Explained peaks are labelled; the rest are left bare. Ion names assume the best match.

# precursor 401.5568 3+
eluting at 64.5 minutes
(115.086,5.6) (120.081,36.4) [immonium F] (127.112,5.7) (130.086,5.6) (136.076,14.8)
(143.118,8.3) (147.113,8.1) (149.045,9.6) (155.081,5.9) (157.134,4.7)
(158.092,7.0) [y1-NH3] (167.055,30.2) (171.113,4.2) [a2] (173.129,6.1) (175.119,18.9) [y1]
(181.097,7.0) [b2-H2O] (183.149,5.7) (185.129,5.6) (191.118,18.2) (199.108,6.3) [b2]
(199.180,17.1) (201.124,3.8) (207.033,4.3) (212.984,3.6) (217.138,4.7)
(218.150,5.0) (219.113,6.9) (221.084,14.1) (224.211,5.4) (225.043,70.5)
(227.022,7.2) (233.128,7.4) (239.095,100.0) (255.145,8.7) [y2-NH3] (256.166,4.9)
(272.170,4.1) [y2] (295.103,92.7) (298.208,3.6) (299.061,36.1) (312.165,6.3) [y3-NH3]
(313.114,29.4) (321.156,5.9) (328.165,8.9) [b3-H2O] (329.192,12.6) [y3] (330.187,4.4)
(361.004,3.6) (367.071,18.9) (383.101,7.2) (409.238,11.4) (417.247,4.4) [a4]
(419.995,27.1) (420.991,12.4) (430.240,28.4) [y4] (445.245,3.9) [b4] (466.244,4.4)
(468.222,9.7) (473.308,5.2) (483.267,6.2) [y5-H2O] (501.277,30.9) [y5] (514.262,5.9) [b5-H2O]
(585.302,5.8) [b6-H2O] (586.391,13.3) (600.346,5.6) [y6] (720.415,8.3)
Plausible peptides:
1. PTFVSAVATGPR, 99%
Calculated monoisotopic mass: 1201.6455 Da; Intensity explained: 24%; Cleavages seen: 8 of 11; Stretches of unproven order: P1-T2, F3-V4, S5-A6

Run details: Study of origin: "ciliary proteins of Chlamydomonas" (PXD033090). The sample derives from Chlamydomonas reinhardtii. The sample: strain: 21gr (CC-1690, mt+); genotype: wild type; material: cilia. The peptides result from digestion with trypsin. Tandem mass spectra were obtained on Q Exactive HF by means of HCD fragmentation.